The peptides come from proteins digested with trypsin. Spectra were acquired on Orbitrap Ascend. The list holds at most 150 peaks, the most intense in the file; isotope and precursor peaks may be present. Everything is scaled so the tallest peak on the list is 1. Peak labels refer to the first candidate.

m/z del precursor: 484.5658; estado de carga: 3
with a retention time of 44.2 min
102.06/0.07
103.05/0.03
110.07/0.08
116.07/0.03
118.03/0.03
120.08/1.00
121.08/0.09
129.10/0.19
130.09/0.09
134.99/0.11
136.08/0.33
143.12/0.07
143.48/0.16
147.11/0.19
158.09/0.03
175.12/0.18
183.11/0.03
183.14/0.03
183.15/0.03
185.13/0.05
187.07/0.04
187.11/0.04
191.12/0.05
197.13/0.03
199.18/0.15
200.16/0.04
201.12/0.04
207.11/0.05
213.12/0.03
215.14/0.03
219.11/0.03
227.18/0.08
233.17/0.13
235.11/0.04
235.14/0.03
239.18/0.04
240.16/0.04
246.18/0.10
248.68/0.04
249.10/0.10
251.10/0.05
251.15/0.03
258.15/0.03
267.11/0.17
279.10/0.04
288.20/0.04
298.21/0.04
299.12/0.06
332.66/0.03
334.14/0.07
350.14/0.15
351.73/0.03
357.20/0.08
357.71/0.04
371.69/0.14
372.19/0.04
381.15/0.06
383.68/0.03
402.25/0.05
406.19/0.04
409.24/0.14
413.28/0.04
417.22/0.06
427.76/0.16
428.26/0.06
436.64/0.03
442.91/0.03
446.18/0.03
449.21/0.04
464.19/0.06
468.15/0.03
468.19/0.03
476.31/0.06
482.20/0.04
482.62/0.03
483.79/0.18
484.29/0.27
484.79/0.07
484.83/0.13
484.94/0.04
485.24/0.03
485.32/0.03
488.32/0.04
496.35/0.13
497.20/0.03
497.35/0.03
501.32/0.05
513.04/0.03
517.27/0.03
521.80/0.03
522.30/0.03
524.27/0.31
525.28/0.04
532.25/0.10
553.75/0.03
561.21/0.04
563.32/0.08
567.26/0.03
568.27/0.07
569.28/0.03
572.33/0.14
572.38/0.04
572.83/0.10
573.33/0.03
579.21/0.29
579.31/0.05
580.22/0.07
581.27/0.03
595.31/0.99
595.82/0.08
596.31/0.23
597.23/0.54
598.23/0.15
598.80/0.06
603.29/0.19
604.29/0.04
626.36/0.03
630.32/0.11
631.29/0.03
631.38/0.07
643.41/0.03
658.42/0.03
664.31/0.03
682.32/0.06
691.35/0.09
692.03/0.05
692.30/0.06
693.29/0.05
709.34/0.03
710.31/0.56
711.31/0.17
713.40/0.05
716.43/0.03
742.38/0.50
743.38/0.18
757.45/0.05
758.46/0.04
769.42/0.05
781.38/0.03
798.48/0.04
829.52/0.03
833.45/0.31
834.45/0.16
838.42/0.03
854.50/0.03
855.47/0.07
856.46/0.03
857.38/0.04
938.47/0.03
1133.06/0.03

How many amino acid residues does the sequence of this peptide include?
The peptide has 12 residues.

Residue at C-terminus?
K, that is, lysine.

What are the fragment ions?
y1+ +K = 147.11 | y2+ +V = 246.18 | y3+ +Y = 409.24 | y4+ +D = 524.27 | y5+ +A = 595.31 | y6+ +F = 742.38 | y6++ = 371.69 | b2+ +EH = 267.11 | b3+ +N = 381.15 | b4+ +T = 482.20 | b5+ +D = 597.23 | b5++ = 299.12 | b6+ +L = 710.31 | b7+ +F = 857.38 | y1-H2O+ = 129.10 | y1-NH3+ = 130.09 | b2-H2O+ = 249.10 | b4-H2O+ = 464.19 | b5-H2O+ = 579.21 | b6-H2O+ = 692.30 | b6-NH3+ = 693.29 | a1+ = 102.06 | a6+ = 682.32 | int AD = 187.07 | int FA-CO = 191.12 | int FA = 219.11 | int DY-CO = 251.10 | int DY = 279.10 | int FAD = 334.14 | int ADY = 350.14 | int ADYV = 449.21 | int HNTD = 468.19 | int FADY = 497.20 | imm. H = 110.07 | imm. F = 120.08 | imm. Y = 136.08 | imm. F M+1 = 121.08 | y6++ M+1 = 372.19 | y4+ M+1 = 525.28 | b5-H2O+ M+1 = 580.22 | y5+ M+1 = 596.31 | b5+ M+1 = 598.23 | b6+ M+1 = 711.31 | y6+ M+1 = 743.38

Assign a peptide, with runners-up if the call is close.
EHNTDLFADYVK (prob. 99%)